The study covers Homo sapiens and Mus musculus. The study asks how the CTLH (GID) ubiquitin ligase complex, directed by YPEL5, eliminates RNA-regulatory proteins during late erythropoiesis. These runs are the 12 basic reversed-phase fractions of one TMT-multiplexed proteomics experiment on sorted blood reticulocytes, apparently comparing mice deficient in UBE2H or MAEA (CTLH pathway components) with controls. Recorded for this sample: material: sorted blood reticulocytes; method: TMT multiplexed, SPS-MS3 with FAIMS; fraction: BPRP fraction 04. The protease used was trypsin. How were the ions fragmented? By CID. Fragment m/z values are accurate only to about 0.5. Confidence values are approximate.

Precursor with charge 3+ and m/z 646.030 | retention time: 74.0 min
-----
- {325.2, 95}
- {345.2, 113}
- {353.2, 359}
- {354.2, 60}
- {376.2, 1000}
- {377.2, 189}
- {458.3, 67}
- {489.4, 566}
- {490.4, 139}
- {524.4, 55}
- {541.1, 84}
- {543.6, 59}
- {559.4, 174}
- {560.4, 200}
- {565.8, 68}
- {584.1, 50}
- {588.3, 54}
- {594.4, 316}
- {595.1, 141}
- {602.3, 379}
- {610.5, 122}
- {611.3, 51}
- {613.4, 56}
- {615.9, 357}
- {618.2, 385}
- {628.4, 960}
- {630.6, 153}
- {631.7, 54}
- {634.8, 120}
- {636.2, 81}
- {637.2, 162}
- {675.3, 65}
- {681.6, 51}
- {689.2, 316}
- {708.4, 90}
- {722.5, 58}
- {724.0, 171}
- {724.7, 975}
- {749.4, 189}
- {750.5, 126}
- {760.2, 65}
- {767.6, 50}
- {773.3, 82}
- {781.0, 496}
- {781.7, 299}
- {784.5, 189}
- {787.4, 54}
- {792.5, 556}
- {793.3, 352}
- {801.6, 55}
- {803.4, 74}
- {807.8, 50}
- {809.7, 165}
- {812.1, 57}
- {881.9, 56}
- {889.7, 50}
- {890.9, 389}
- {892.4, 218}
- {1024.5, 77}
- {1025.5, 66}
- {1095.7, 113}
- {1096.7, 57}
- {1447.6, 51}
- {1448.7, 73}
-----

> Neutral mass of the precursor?
1935.068 Da = 3 × (m/z − 1.00728).

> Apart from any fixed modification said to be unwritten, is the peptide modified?
Yes, record a TMT 6/10/11-plex tag on K16.

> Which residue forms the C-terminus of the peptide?
Lysine (K)

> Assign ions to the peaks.
y1 +K(+229.16) = 376.2, y2 +I = 489.4, y3 +A = 560.4, y4++ +E = 345.2, y8++ = 565.8, y9++ +G = 594.4, y12++ +PWL = 792.5, y14++ +PV = 890.9, b4 = 353.2, b6 +PW = 636.2, b7 +L = 749.4, b13++ = 689.2, b14 +A = 1447.6, b14++ = 724.7, b15++ +I = 781.0, y5-NH3 = 787.4, a4 = 325.2, b4 isotope = 354.2, y1 isotope = 377.2, y2 isotope = 490.4

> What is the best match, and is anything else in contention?
VGPVPWLGPQTDEAIK(+229.16)
Estimated confidence: very strong, 99%

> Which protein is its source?
Ferrochelatase, mitochondrial (Fech, P22315, Mus musculus), residues 304 to 319.